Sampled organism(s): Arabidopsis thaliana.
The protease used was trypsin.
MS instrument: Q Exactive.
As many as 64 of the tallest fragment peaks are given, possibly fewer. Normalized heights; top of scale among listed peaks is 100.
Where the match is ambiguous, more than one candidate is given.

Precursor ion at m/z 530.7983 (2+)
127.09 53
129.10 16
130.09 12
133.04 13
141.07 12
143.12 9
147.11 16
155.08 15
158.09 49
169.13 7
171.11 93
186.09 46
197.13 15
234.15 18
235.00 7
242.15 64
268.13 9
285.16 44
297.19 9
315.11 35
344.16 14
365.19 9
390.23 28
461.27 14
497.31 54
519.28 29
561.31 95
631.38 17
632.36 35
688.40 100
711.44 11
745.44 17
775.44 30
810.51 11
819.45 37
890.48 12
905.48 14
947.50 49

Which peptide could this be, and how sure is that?
LGAMGVAGGSIK - very strong, 99%

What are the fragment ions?
ion	m/z
y1-H2O	129.10
y1-NH3	130.09
a2	143.12
y1	147.11
b2	171.11
int. AGG	186.09
b3	242.15
int. GVAG	285.16
y5	461.27
y7	631.38
y8	688.40
y9	819.45
y10	890.48
y11	947.50